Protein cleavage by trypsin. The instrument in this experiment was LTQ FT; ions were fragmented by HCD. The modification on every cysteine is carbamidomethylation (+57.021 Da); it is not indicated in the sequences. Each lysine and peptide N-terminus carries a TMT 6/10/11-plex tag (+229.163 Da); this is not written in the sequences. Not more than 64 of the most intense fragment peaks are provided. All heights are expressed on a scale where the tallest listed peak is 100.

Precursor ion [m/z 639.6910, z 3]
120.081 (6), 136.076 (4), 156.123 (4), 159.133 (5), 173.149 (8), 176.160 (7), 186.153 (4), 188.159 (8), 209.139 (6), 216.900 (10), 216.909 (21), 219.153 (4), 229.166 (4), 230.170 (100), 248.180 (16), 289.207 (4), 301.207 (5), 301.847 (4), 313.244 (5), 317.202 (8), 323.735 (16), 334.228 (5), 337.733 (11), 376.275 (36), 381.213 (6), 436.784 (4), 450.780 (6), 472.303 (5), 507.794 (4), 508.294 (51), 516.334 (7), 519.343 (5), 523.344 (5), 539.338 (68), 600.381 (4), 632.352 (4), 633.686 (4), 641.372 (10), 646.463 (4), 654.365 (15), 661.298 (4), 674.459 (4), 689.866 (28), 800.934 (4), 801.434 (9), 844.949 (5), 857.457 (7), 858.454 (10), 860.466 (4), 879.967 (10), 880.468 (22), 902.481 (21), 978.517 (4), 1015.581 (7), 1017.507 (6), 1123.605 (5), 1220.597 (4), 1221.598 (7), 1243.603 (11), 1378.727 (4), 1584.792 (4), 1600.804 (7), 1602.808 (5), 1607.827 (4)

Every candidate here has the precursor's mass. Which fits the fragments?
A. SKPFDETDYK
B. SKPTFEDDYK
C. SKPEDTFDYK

(C)
b and y ions matched to peaks: 11 for A, 12 for B and 17 for C.

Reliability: 0.99
Fragment annotation: y1 +K = 376.275, y2 +Y = 539.338, y3 +D = 654.365, y4 +F = 801.434, y5 +T = 902.481, y6 +D = 1017.507, y8 +PE = 1243.603, y9++ +K = 800.934, b1 +S = 317.202, b2 +K = 674.459, b2++ = 337.733, b4++ +PE = 450.780, b5 +D = 1015.581, b5++ = 508.294, b7++ +TF = 632.352, b8 +D = 1378.727, b8++ = 689.866, a1 = 289.207, a2 = 646.463, prec-H2O+++ = 633.686, Imm-F = 120.081, Imm-Y = 136.076, whole tag = 230.170